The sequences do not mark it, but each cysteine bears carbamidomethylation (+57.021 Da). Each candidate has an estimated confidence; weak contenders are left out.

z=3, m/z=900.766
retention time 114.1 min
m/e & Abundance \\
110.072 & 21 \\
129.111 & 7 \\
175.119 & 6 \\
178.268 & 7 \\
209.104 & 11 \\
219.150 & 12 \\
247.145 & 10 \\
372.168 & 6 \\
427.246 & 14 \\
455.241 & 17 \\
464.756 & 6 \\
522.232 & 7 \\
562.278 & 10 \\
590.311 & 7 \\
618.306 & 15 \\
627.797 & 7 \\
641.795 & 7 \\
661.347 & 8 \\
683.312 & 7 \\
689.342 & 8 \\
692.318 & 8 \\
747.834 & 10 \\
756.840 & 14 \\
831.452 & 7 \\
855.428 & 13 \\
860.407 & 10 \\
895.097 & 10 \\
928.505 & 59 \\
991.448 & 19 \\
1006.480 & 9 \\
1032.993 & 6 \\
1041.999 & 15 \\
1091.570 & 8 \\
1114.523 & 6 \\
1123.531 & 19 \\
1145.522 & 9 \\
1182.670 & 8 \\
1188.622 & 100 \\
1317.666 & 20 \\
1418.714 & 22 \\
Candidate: FVAHYAGNMPGHTEPYPGLVAAMNR (confident, 99%)
Modified residues: none
Calculated monoisotopic mass: 2699.2737 Da
Cleavages seen: 16 of 24
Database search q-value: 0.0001
Protein: Phosphoglycolate phosphatase (gph2, Q2K7M5)
Protein positions: 80-104
Taxon: Rhizobium etli
Observed mass: 2699.276 Da
Marked peaks:
110.07 → immonium H
175.12 → y1
209.10 → int. AH
219.15 → a2
247.15 → b2
372.17 → int. AHY
427.25 → a4
455.24 → b4
464.76 → y9++
522.23 → int. PGHTE
562.28 → y5
590.31 → a5
618.31 → b5
641.80 → b12++
661.35 → y6
683.31 → b13-H2O++
689.34 → b6
692.32 → b13++
747.83 → b14-H2O++
756.84 → b14++
831.45 → y8
855.43 → y16++
860.41 → b8
895.10 → p-NH3+++
928.51 → y9
991.45 → b9
1006.48 → y19++
1032.99 → y20-H2O++
1042.00 → y20++
1091.57 → y10
1114.52 → y21-H2O++
1123.53 → y21++
1145.52 → b11
1188.62 → y11
1317.67 → y12
1418.71 → y13

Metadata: Species of origin: Rhizobium etli CFN 42. The protease here was trypsin. Note that the data were acquired on LTQ with HCD fragmentation.